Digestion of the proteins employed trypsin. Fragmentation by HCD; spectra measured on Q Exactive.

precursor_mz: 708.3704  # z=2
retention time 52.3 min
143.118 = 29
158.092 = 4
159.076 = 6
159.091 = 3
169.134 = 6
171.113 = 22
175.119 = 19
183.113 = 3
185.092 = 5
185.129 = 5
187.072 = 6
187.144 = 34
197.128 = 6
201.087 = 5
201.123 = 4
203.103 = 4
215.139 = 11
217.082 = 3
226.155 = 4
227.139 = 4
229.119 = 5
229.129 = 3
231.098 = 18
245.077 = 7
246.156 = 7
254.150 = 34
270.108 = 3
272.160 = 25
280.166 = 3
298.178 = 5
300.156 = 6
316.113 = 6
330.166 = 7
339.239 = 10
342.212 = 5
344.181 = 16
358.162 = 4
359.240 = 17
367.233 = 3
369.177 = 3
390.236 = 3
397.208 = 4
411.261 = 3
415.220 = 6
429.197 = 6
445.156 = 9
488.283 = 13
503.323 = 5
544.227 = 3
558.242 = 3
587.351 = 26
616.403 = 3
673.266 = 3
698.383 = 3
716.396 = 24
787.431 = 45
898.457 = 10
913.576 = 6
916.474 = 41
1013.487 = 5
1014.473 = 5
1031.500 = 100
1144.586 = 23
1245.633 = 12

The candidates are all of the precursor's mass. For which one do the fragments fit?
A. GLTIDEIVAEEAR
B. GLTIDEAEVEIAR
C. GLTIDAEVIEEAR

GLTIDEAEVEIAR, choice B. Series b and y, matched ions: 9 for A, 13 for B and 9 for C.

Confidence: 0.99
Fragment matches: 143.118 [a2], 158.092 [y1-17], 171.113 [b2], 175.119 [y1], 185.129 [IA internal], 187.144 [LT-28 internal], 197.128 [LT-18 internal], 201.087 [EA internal], 201.123 [ID-28 internal], 215.139 [LT internal], 217.082 [DE-28 internal], 229.119 [ID internal], 229.129 [y2-17], 245.077 [DE internal], 246.156 [y2], 254.150 [b3-18], 272.160 [b3], 300.156 [AEV internal], 316.113 [DEA internal], 330.166 [TID internal], 342.212 [y3-17], 358.162 [IDE internal], 359.240 [y3], 367.233 [b4-18], 429.197 [IDEA internal], 445.156 [DEAE internal], 488.283 [y4], 587.351 [y5], 698.383 [y6-18], 716.396 [y6], 787.431 [y7], 898.457 [y8-18], 916.474 [y8], 1013.487 [y9-18], 1014.473 [y9-17], 1031.500 [y9], 1144.586 [y10], 1245.633 [y11]